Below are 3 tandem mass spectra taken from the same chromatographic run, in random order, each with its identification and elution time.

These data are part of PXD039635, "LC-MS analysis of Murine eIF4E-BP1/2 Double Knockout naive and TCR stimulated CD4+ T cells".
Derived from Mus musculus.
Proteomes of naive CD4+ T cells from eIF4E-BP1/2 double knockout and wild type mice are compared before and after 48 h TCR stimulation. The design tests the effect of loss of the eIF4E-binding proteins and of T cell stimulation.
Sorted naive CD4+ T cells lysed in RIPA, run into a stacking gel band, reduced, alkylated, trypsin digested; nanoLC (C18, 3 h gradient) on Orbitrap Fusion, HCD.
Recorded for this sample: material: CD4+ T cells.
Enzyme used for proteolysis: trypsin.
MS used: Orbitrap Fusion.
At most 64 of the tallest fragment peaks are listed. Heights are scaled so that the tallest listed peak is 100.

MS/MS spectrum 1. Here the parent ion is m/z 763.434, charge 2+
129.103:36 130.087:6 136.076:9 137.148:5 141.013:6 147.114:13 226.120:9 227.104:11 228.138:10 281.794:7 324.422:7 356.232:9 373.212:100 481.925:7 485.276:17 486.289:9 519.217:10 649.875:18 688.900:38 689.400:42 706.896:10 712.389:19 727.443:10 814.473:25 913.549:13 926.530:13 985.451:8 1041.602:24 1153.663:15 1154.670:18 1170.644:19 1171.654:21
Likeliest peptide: INKEQVSQLLPEK
Match probability: 99%
Also possible: none
Peaks accounted for:
129.103 36 y1-H2O
130.087 6 y1-NH3
136.076 9 none
137.148 5 none
141.013 6 none
147.114 13 y1
226.120 9 none
227.104 11 internal PE
228.138 10 b2
281.794 7 none
324.422 7 none
356.232 9 b3
373.212 100 y3
481.925 7 none
485.276 17 b4
486.289 9 none
519.217 10 none
649.875 18 y11^2+
688.900 38 none
689.400 42 none
706.896 10 y12^2+
712.389 19 none
727.443 10 y6
814.473 25 y7
913.549 13 y8
926.530 13 none
985.451 8 none
1041.602 24 y9
1153.663 15 b10
1154.670 18 b10 iso1
1170.644 19 y10
1171.654 21 y10 iso1
tR = 45.4 min

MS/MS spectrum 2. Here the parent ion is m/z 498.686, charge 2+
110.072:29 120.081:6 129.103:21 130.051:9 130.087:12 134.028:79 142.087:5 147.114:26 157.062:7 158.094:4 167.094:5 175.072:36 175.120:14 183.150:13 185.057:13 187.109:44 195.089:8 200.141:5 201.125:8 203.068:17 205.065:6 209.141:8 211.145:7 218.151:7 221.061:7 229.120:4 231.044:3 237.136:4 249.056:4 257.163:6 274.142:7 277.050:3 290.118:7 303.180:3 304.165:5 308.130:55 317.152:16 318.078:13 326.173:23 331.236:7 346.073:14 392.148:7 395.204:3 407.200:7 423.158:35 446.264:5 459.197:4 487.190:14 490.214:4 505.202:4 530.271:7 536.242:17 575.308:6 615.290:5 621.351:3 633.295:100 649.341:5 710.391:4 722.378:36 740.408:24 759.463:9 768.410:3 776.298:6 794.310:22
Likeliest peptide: DSC(+58.01)PLDC(+58.01)K
Match probability: 99%
Also possible: none
Peaks accounted for:
110.072 29 none
120.081 6 none
129.103 21 y1-H2O
130.051 9 none
130.087 12 y1-NH3
134.028 79 none
142.087 5 none
147.114 26 y1
157.062 7 none
158.094 4 none
167.094 5 none
175.072 36 a2
175.120 14 none
183.150 13 internal PL-CO
185.057 13 b2-H2O
187.109 44 none
195.089 8 none
200.141 5 none
201.125 8 internal LD-CO
203.068 17 b2
205.065 6 none
209.141 8 none
211.145 7 internal PL
218.151 7 none
221.061 7 internal SC(+58.01)-CO
229.120 4 internal LD
231.044 3 internal SC(+58.01)-H2O
237.136 4 none
249.056 4 internal SC(+58.01)
257.163 6 none
274.142 7 none
277.050 3 internal DC(+58.01)
290.118 7 y2-H2O
303.180 3 none
304.165 5 none
308.130 55 y2
317.152 16 y5^2+
318.078 13 none
326.173 23 internal PLD
331.236 7 none
346.073 14 b3-H2O
392.148 7 none
395.204 3 none
407.200 7 none
423.158 35 y3
446.264 5 none
459.197 4 internal SC(+58.01)PL
487.190 14 internal C(+58.01)PLD
490.214 4 none
505.202 4 none
530.271 7 none
536.242 17 y4
575.308 6 none
615.290 5 y5-H2O
621.351 3 none
633.295 100 y5
649.341 5 none
710.391 4 none
722.378 36 none
740.408 24 none
759.463 9 none
768.410 3 none
776.298 6 y6-H2O
794.310 22 y6
tR = 34.5 min

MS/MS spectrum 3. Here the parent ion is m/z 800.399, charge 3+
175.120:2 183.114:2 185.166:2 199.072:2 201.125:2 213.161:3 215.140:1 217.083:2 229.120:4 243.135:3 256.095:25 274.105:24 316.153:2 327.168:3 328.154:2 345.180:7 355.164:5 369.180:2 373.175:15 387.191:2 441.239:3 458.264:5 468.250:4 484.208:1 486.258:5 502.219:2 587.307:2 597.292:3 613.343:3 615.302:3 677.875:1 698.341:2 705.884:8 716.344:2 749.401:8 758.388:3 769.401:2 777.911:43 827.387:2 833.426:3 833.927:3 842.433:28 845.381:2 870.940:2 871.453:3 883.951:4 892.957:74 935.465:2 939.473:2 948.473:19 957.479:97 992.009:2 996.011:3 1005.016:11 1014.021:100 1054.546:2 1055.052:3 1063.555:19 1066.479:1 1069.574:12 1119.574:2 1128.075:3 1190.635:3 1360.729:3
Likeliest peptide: GSEVLETEGSGQRPTLTTFFSR
Match probability: 99%
Also possible: none
Peaks accounted for:
175.120 2 y1
183.114 2 none
185.166 2 internal VL-CO
199.072 2 internal SE-H2O
201.125 2 internal EV-CO
213.161 3 internal VL
215.140 1 internal TL
217.083 2 internal SE
229.120 4 internal EV
243.135 3 internal LE
256.095 25 b3-H2O
274.105 24 b3
316.153 2 internal SEV
327.168 3 none
328.154 2 none
345.180 7 a4
355.164 5 b4-H2O
369.180 2 none
373.175 15 b4
387.191 2 none
441.239 3 none
458.264 5 a5
468.250 4 b5-H2O
484.208 1 none
486.258 5 b5
502.219 2 none
587.307 2 a6
597.292 3 b6-H2O
613.343 3 y10^2+
615.302 3 b6
677.875 1 none
698.341 2 b7-H2O
705.884 8 y12^2+
716.344 2 b7
749.401 8 y13^2+
758.388 3 y6
769.401 2 y14-NH3^2+
777.911 43 y14^2+
827.387 2 b8-H2O
833.426 3 y15-H2O^2+
833.927 3 y15-H2O^2+ iso1
842.433 28 y15^2+
845.381 2 none
870.940 2 none
871.453 3 none
883.951 4 y16-H2O^2+
892.957 74 y16^2+
935.465 2 none
939.473 2 none
948.473 19 y17-H2O^2+
957.479 97 y17^2+
992.009 2 none
996.011 3 none
1005.016 11 y18-H2O^2+
1014.021 100 y18^2+
1054.546 2 y19-H2O^2+
1055.052 3 y19-H2O^2+ iso1
1063.555 19 y19^2+
1066.479 1 none
1069.574 12 y9
1119.574 2 y20-NH3^2+
1128.075 3 y20^2+
1190.635 3 none
1360.729 3 none
tR = 69.0 min